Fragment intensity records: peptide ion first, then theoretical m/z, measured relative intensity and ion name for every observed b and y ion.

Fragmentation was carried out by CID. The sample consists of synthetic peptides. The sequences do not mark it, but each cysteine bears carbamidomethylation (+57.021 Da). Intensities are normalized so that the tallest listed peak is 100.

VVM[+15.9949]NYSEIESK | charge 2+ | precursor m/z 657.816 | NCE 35
199.144/4 (b(2)) | 234.145/9 (y(2)) | 346.180/13 (b(3))
363.187/13 (y(3)) | 428.208/1 (y(7)²⁺) | 460.222/4 (b(4))
476.271/12 (y(4)) | 485.230/1 (y(8)²⁺) | 558.747/100 (y(9)²⁺)
605.314/7 (y(5)) | 608.282/23 (y(10)²⁺) | 623.286/21 (b(5))
692.346/52 (y(6)) | 710.318/2 (b(6)) | 839.360/4 (b(7))
855.409/14 (y(7)) | 952.444/9 (b(8)) | 969.452/40 (y(8))
1081.487/8 (b(9)) | 1116.488/37 (y(9)) | 1168.519/2 (b(10))
1215.556/1 (y(10))

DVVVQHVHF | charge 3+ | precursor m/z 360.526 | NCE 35
152.076/1 (y(2)²⁺) | 166.086/3 (y(1)) | 215.103/11 (b(2))
270.140/1 (y(4)²⁺) | 303.145/2 (y(2)) | 314.171/2 (b(3))
334.169/1 (y(5)²⁺) | 339.682/1 (b(6)²⁺) | 383.703/8 (y(6)²⁺)
389.216/1 (b(7)²⁺) | 402.214/1 (y(3)) | 413.239/1 (b(4))
433.238/100 (y(7)²⁺) | 457.746/5 (b(8)²⁺) | 482.772/1 (y(8)²⁺)
539.273/1 (y(4)) | 667.331/1 (y(5)) | 766.399/1 (y(6))
777.425/1 (b(7))

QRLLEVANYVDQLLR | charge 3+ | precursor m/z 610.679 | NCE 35
175.119/6 (y(1)) | 201.147/5 (y(3)²⁺) | 256.171/1 (b(4)²⁺)
265.176/1 (y(4)²⁺) | 285.167/2 (b(2)) | 288.203/15 (y(2))
320.692/1 (b(5)²⁺) | 370.227/5 (b(6)²⁺) | 372.224/8 (y(6)²⁺)
398.251/1 (b(3)) | 401.287/11 (y(3)) | 405.745/11 (b(7)²⁺)
453.756/16 (y(7)²⁺) | 462.767/14 (b(8)²⁺) | 510.777/21 (y(8)²⁺)
511.335/21 (b(4)) | 529.346/15 (y(4)) | 544.298/64 (b(9)²⁺)
546.296/14 (y(9)²⁺) | 595.830/8 (y(10)²⁺) | 640.378/8 (b(5))
644.373/100 (y(5)) | 651.346/11 (b(11)²⁺) | 660.351/3 (y(11)²⁺)
715.375/10 (b(12)²⁺) | 716.893/2 (y(12)²⁺) | 739.446/12 (b(6))
743.441/83 (y(6)) | 771.917/32 (b(13)²⁺) | 810.483/18 (b(7))
851.486/1 (y(14)²⁺) | 906.504/15 (y(7)) | 924.526/11 (b(8))
1020.547/11 (y(8)) | 1087.589/7 (b(9)) | 1091.584/2 (y(9))
1186.658/1 (b(10)) | 1190.653/1 (y(10)) | 1301.685/1 (b(11))

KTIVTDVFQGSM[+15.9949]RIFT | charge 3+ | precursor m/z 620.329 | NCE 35
230.150/1 (b(2)) | 267.134/9 (y(2)) | 272.179/1 (b(5)²⁺)
342.181/1 (y(5)²⁺) | 343.234/1 (b(3)) | 379.226/1 (b(7)²⁺)
380.218/1 (y(3)) | 385.697/1 (y(6)²⁺) | 414.208/1 (y(7)²⁺)
442.302/2 (b(4)) | 452.761/1 (b(8)²⁺) | 478.237/2 (y(8)²⁺)
516.790/6 (b(9)²⁺) | 536.319/2 (y(4)) | 543.350/3 (b(5))
545.301/3 (b(10)²⁺) | 551.771/4 (y(9)²⁺) | 588.817/8 (b(11)²⁺)
601.305/9 (y(10)²⁺) | 658.377/1 (b(6)) | 662.334/1 (b(12)²⁺)
683.354/2 (y(5)) | 709.343/2 (y(12)²⁺) | 740.385/6 (b(13)²⁺)
757.445/7 (b(7)) | 770.387/3 (y(6)) | 796.927/100 (b(14)²⁺)
815.419/2 (y(14)²⁺) | 827.408/5 (y(7)) | 865.943/2 (y(15)²⁺)
870.461/43 (b(15)²⁺) | 904.514/3 (b(8)) | 955.467/1 (y(8))
1032.572/1 (b(9)) | 1089.594/1 (b(10)) | 1102.535/1 (y(9))
1176.626/1 (b(11)) | 1323.661/1 (b(12)) | 1516.746/1 (y(13))

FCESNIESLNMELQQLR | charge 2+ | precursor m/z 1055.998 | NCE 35
308.106/2 (b(2)) | 416.262/16 (y(3)) | 437.149/6 (b(3))
524.181/4 (b(4)) | 544.320/31 (y(4)) | 616.327/2 (y(10)²⁺)
638.224/6 (b(5)) | 657.404/35 (y(5)) | 737.390/2 (y(12)²⁺)
751.308/28 (b(6)) | 786.447/51 (y(6)) | 794.412/1 (y(13)²⁺)
837.928/2 (y(14)²⁺) | 880.351/19 (b(7)) | 902.449/4 (y(15)²⁺)
917.487/35 (y(7)) | 967.383/8 (b(8)) | 982.464/46 (y(16)²⁺)
1031.530/94 (y(8)) | 1080.467/12 (b(9)) | 1144.614/28 (y(9))
1194.510/11 (b(10)) | 1231.646/79 (y(10)) | 1325.550/17 (b(11))
1360.689/100 (y(11)) | 1454.593/13 (b(12)) | 1473.773/16 (y(12))
1567.677/10 (b(13)) | 1587.816/8 (y(13)) | 1674.848/8 (y(14))
1695.735/8 (b(14)) | 1803.891/6 (y(15)) | 1823.794/5 (b(15))
1936.878/8 (b(16)) | 1963.921/1 (y(16))

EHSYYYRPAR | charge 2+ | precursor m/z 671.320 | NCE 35
246.156/1 (y(2)) | 267.109/3 (b(2)) | 331.690/1 (y(5)²⁺)
343.209/6 (y(3)) | 354.141/2 (b(3)) | 413.222/1 (y(6)²⁺)
422.169/1 (b(6)²⁺) | 494.754/1 (y(7)²⁺) | 499.310/4 (y(4))
517.204/1 (b(4)) | 538.270/7 (y(8)²⁺) | 548.746/2 (b(8)²⁺)
584.265/2 (b(9)²⁺) | 606.799/70 (y(9)²⁺) | 662.373/100 (y(5))
680.267/1 (b(5)) | 825.437/3 (y(6)) | 843.331/1 (b(6))
988.500/2 (y(7)) | 999.432/7 (b(7)) | 1075.532/4 (y(8))
1167.522/7 (b(9))

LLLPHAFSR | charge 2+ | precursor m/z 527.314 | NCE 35
175.119/1 (y(1)) | 227.175/31 (b(2)) | 240.632/1 (y(4)²⁺)
262.151/1 (y(2)) | 287.689/1 (b(5)²⁺) | 309.161/27 (y(5)²⁺)
323.208/1 (b(6)²⁺) | 340.259/11 (b(3)) | 357.688/52 (y(6)²⁺)
396.742/1 (b(7)²⁺) | 409.219/4 (y(3)) | 414.230/36 (y(7)²⁺)
437.312/1 (b(4)) | 440.258/1 (b(8)²⁺) | 470.772/4 (y(8)²⁺)
480.257/8 (y(4)) | 574.371/2 (b(5)) | 617.315/5 (y(5))
645.408/2 (b(6)) | 714.368/100 (y(6)) | 792.477/1 (b(7))
827.452/15 (y(7)) | 879.509/1 (b(8)) | 940.536/5 (y(8))